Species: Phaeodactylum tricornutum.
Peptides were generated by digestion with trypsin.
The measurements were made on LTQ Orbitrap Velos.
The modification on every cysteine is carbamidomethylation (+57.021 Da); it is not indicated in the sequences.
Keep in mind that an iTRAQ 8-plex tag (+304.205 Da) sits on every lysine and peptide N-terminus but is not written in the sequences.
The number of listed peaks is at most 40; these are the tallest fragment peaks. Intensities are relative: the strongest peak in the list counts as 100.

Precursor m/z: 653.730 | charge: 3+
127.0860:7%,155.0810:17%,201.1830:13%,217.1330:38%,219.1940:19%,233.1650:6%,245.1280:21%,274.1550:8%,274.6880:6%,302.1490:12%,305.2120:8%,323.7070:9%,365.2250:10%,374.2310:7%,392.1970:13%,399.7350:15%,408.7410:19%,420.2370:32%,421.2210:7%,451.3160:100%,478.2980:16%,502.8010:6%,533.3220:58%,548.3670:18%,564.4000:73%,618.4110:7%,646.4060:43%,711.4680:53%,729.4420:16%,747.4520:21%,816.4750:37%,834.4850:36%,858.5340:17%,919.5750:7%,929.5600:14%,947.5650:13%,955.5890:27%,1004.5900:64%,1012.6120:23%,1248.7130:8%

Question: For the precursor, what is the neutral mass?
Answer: The m/z less the proton mass (1.00728), all multiplied by 3, is 1958.168 Da.

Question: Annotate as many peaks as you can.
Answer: 451.32 [y1], 564.40 [y2], 711.47 [y3], 858.53 [y4], 955.59 [y5], 478.30 [y5²⁺], 1012.61 [y6], 420.24 [b1], 533.32 [b2], 646.41 [b3], 747.45 [b4], 834.49 [b5], 947.57 [b6], 1004.59 [b7], 1248.71 [b9], 729.44 [b4-H2O], 816.48 [b5-H2O], 929.56 [b6-H2O], 618.41 [a3], 919.58 [a6], 127.09 [int GP-CO], 155.08 [int GP], 217.13 [int PF-CO], 245.13 [int PF], 302.15 [int GPF], 392.20 [int PFF], 305.21 [cleaved tag]

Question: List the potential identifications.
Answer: DLITSLGPFFIK
How sure: confident, 99%
Also possible: none

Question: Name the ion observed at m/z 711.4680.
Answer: The ion y3 accounts for m/z 711.4680: the last 3 residues (FIK), charge 1+.

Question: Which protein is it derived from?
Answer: ABC1 atypical kinase-like domain-containing protein (PHATR_46850, B5Y3Z3), residues 157 to 168.